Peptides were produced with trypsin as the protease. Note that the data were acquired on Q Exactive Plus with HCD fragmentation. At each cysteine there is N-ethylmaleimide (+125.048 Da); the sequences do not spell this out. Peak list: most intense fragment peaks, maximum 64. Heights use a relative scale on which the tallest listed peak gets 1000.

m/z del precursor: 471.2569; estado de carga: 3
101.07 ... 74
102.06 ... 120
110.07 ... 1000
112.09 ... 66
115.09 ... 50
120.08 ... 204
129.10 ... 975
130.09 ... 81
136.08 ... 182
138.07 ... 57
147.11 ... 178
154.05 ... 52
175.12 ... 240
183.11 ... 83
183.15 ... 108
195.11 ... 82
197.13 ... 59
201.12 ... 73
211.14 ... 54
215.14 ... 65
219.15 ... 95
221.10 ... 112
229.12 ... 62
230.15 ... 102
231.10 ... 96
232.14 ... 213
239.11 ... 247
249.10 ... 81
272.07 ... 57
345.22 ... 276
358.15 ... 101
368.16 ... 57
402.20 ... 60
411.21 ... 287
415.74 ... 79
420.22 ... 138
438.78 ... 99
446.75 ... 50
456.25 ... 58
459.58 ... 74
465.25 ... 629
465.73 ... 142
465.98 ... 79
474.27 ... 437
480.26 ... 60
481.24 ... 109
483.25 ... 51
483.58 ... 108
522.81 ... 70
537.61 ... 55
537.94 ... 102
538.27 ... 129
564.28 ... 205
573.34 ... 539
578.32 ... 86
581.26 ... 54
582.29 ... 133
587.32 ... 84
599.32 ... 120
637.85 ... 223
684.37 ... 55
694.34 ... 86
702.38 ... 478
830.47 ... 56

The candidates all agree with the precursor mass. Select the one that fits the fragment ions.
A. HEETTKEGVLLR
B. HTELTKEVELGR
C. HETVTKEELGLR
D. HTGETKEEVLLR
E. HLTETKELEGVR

B, that is, HTELTKEVELGR. b and y ions matched: 3 for A, 16 for B, 6 for C, 4 for D and 9 for E.

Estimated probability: 0.99
Interpreted peaks:
mz,ion
102.06,immonium E
110.07,immonium H
112.09,immonium R-NH3
175.12,y1
197.13,internal LT-H2O
201.12,internal EV-CO
215.14,internal LT
221.10,b2-H2O
229.12,internal EV
230.15,internal TK
231.10,internal TE
232.14,y2
239.11,b2
345.22,y3
368.16,b3
411.21,b7-H2O 2+
415.74,y7 2+
420.22,b7 2+
456.25,y4-H2O
465.25,precursor-H2O 3+
474.27,y4
481.24,b4
522.81,y9 2+
564.28,b5-H2O
573.34,y5
578.32,y10-H2O 2+
582.29,b5
587.32,y10 2+
637.85,y11 2+
684.37,y6-H2O
702.38,y6
830.47,y7